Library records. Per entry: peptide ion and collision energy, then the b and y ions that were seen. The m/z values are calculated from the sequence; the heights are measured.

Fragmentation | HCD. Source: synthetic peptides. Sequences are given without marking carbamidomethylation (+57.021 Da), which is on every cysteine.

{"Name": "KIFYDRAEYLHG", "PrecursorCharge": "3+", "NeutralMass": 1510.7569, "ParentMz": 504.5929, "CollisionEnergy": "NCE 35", "peak_list": [[213.10,999,"y2"],[242.19,80,"b2"],[326.18,71,"y3"],[423.22,83,"y7^2"],[480.73,17,"y8^2"],[489.25,46,"y4"],[512.27,61,"b8^2"],[562.26,111,"y9^2"],[593.80,58,"b9^2"],[635.80,638,"y10^2"],[650.34,44,"b10^2"],[689.33,18,"y6"],[692.34,288,"y11^2"],[845.43,15,"y7"],[960.45,14,"y8"],[1023.53,20,"b8"],[1123.52,48,"y9"],[1186.59,29,"b9"],[1270.59,19,"y10"]]}

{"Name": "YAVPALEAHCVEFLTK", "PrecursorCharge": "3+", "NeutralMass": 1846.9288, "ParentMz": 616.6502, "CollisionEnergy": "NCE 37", "peak_list": [[147.11,170,"y1"],[235.11,999,"b2"],[248.16,307,"y2"],[334.18,31,"b3"],[361.24,85,"y3"],[508.31,88,"y4"],[517.26,80,"y8^2"],[552.78,45,"y9^2"],[617.30,66,"y10^2"],[637.36,65,"y5"],[673.84,83,"y11^2"],[709.36,86,"y12^2"],[736.42,59,"y6"],[757.89,127,"y13^2"],[807.42,8,"y14^2"],[851.42,6,"b15^2"],[896.45,120,"y7"],[1033.51,101,"y8"],[1104.55,72,"y9"],[1233.59,50,"y10"],[1346.68,18,"y11"],[1417.71,15,"y12"]]}

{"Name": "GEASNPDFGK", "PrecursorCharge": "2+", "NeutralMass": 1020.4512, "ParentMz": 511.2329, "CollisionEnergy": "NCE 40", "peak_list": [[147.11,105,"y1"],[187.07,999,"b2"],[204.13,276,"y2"],[258.11,105,"b3"],[282.14,48,"y5^2"],[339.17,4,"y6^2"],[345.14,15,"b4"],[351.20,680,"y3"],[466.23,139,"y4"],[563.28,947,"y5"],[677.33,120,"y6"],[764.36,146,"y7"],[835.39,187,"y8"]]}

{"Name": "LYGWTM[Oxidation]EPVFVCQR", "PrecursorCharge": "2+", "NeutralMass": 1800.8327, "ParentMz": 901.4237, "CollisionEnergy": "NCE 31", "peak_list": [[175.12,73,"y1"],[277.15,126,"b2"],[303.18,41,"y2"],[334.18,170,"b3"],[453.24,15,"y7^2"],[463.21,297,"y3"],[520.26,28,"b4"],[562.28,153,"y4"],[621.30,12,"b5"],[641.80,10,"y10^2"],[709.35,246,"y5"],[734.84,15,"y11^2"],[808.41,53,"y6"],[897.38,13,"b7"],[905.47,999,"y7"],[1034.51,267,"y8"],[1181.54,133,"y9"],[1282.59,195,"y10"],[1525.69,32,"y12"]]}

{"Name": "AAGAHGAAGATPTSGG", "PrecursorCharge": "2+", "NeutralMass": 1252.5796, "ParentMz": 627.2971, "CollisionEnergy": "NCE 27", "peak_list": [[133.06,26,"y2"],[143.08,10,"b2"],[200.10,5,"b3"],[220.09,217,"y3"],[271.14,8,"b4"],[321.14,40,"y4"],[368.18,8,"b10^2"],[408.20,55,"b5"],[418.19,999,"y5"],[418.70,65,"b11^2"],[465.22,39,"b6"],[467.23,39,"b12^2"],[517.75,105,"b13^2"],[519.24,133,"y6"],[536.26,84,"b7"],[561.27,33,"b14^2"],[589.78,27,"b15^2"],[590.28,9,"y7"],[607.29,109,"b8"],[647.30,15,"y8"],[664.32,56,"b9"],[718.34,8,"y9"],[735.35,268,"b10"],[836.40,971,"b11"],[846.40,3,"y11"],[933.45,6,"b12"],[1034.50,126,"b13"],[1111.51,5,"y14"],[1121.53,5,"b14"]]}

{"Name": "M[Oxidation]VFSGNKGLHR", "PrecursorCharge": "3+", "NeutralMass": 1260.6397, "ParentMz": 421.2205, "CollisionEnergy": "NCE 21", "peak_list": [[156.59,3,"y2^2"],[175.12,34,"y1"],[241.65,35,"y4^2"],[247.11,93,"b2"],[305.69,10,"y5^2"],[312.18,25,"y2"],[362.71,9,"y6^2"],[391.23,72,"y7^2"],[419.20,4,"b8^2"],[425.26,18,"y3"],[434.74,266,"y8^2"],[481.21,6,"b4"],[482.28,86,"y4"],[508.28,999,"y9^2"],[544.27,7,"b10^2"],[557.81,145,"y10^2"],[610.38,7,"y5"],[724.42,3,"y6"],[781.44,4,"y7"],[868.47,3,"y8"],[950.48,3,"b9"]]}

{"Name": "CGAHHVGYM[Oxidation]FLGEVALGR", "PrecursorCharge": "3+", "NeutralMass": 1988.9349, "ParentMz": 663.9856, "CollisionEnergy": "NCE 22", "peak_list": [[175.12,46,"y1"],[232.14,40,"y2"],[345.22,28,"y3"],[416.26,147,"y4"],[441.69,130,"b8^2"],[515.21,552,"b9^2"],[515.33,127,"y5"],[554.79,39,"y10^2"],[588.74,889,"b10^2"],[636.33,42,"y11^2"],[644.37,135,"y6"],[645.28,866,"b11^2"],[662.28,41,"b6"],[664.84,47,"y12^2"],[673.79,212,"b12^2"],[701.39,999,"y7"],[738.31,204,"b13^2"],[787.85,183,"b14^2"],[814.48,160,"y8"],[823.37,131,"b15^2"],[961.55,180,"y9"],[1108.58,37,"y10"]]}

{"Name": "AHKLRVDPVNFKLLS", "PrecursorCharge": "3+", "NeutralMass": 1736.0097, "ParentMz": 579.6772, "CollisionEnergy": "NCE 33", "peak_list": [[106.05,27,"y1"],[110.07,87,"imm. H"],[209.10,926,"b2"],[219.13,164,"y2"],[303.70,26,"b5^2"],[304.19,9,"y5^2"],[332.22,17,"y3"],[337.20,44,"b3"],[353.23,21,"b6^2"],[410.74,999,"b7^2"],[410.75,999,"y7^2"],[450.28,24,"b4"],[459.27,117,"b8^2"],[459.28,117,"y8^2"],[460.31,43,"y4"],[508.80,140,"b9^2"],[565.83,380,"b10^2"],[566.32,175,"y10^2"],[606.38,15,"b5"],[607.38,26,"y5"],[639.36,307,"b11^2"],[700.92,50,"y12^2"],[703.41,132,"b12^2"],[705.45,15,"b6"],[721.42,45,"y6"],[759.95,163,"b13^2"],[764.96,117,"y13^2"],[820.48,161,"b7"],[820.49,161,"y7"],[833.49,10,"y14^2"],[917.53,98,"b8"],[917.55,98,"y8"],[1016.60,50,"b9"],[1130.64,58,"b10"],[1131.64,28,"y10"],[1277.71,33,"b11"]]}

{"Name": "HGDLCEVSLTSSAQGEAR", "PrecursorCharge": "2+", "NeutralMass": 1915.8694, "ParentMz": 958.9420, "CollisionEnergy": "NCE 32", "peak_list": [[175.12,119,"y1"],[195.09,377,"b2"],[246.16,207,"y2"],[310.11,454,"b3"],[423.20,361,"b4"],[432.22,99,"y4"],[560.28,60,"y5"],[583.23,236,"b5"],[631.32,73,"y6"],[712.27,322,"b6"],[718.35,135,"y7"],[805.38,257,"y8"],[811.34,343,"b7"],[898.37,159,"b8"],[906.43,508,"y9"],[1011.46,121,"b9"],[1019.51,253,"y10"],[1106.54,999,"y11"],[1112.50,53,"b10"],[1205.61,465,"y12"],[1334.65,302,"y13"],[1494.69,448,"y14"],[1607.77,195,"y15"],[1722.80,287,"y16"],[1779.82,311,"y17"]]}

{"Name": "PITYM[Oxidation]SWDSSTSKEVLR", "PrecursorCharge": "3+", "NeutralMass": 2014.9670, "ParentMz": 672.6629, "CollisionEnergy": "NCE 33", "peak_list": [[159.09,405,"imm. W"],[175.12,961,"y1"],[211.14,999,"b2"],[288.20,298,"y2"],[312.19,398,"b3"],[366.22,108,"y6^2"],[387.27,415,"y3"],[503.78,174,"y9^2"],[516.31,555,"y4"],[644.41,358,"y5"],[654.33,573,"y11^2"],[697.85,539,"y12^2"],[731.44,626,"y6"],[771.37,639,"y13^2"],[832.49,428,"y7"],[852.90,519,"y14^2"],[903.42,986,"y15^2"],[919.52,586,"y8"],[1006.55,833,"y9"],[1121.58,969,"y10"],[1307.66,414,"y11"],[1394.69,385,"y12"]]}